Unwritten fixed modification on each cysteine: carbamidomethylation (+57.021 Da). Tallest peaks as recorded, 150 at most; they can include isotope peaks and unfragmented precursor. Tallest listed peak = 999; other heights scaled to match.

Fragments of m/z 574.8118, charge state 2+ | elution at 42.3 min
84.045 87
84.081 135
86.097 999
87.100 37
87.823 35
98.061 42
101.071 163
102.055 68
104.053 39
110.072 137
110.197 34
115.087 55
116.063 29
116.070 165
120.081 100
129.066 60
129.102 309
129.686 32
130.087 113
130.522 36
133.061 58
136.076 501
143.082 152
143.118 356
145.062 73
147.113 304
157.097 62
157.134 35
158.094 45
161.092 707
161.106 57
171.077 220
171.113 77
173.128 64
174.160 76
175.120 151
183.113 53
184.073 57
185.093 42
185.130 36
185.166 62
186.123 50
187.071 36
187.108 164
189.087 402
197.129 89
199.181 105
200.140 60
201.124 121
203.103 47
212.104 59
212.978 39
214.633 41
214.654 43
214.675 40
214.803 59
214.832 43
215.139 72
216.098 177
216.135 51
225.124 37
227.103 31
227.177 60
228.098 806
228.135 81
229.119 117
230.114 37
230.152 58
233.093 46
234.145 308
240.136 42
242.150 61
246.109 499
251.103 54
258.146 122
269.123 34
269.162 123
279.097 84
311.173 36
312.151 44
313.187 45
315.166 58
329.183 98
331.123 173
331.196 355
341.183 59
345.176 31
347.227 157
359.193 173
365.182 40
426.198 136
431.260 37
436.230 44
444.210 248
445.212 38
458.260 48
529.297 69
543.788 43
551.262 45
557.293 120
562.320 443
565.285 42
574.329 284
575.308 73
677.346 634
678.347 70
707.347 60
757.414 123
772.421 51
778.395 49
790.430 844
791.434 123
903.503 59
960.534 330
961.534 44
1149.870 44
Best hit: TSGIIDSQISK (almost certain, 99%)
Mods: none | Elemental formula: C48H85N13O19 | Calculated mass: 1147.6085 Da | Precursor error: +0.5 ppm | Intensity explained: 68% | Backbone bonds with an ion: 8 of 10 | Residues the ladder does not order: T1-S2, S7-Q8
Ion assignments:
* 84.05 = imm Q-NH3
* 84.08 = imm K-NH3
* 86.10 = imm L/I
* 87.10 = imm L/I 13C
* 101.07 = imm Q
* 129.10 = y1-H2O
* 130.09 = y1-NH3
* 143.12 = internal-GI-CO
* 145.06 = internal-SG
* 147.11 = y1
* 161.09 = a2
* 171.08 = b2-H2O
* 171.11 = internal-GI
* 173.13 = internal-IS-CO
* 183.11 = internal-IS-H2O
* 189.09 = b2
* 199.18 = internal-II-CO
* 201.12 = internal-IS
* 216.10 = internal-SQ
* 216.14 = y2-H2O
* 227.18 = internal-II
* 228.10 = b3-H2O
* 229.12 = internal-ID
* 234.15 = y2
* 240.14 = internal-SGI-H2O
* 242.15 = internal-QI
* 246.11 = b3
* 258.15 = internal-SGI
* 311.17 = internal-SQI-H2O
* 329.18 = internal-SQI
* 331.12 = internal-DSQ
* 331.20 = a4
* 341.18 = b4-H2O
* 347.23 = y3
* 359.19 = b4
* 444.21 = internal-IDSQ
* 445.21 = internal-IDSQ 13C
* 458.26 = y4-NH3
* 562.32 = y5
* 677.35 = y6
* 678.35 = y6 13C
* 772.42 = y7-H2O
* 790.43 = y7
* 791.43 = y7 13C
* 960.53 = y9
* 961.53 = y9 13C

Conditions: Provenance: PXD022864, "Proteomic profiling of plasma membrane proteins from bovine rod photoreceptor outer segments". The study covers Bos taurus and Mus musculus. Sample details: material: retina serial section; section number: 3. The peptides come from proteins digested with trypsin. Instrument: Q Exactive HF; fragmentation: HCD.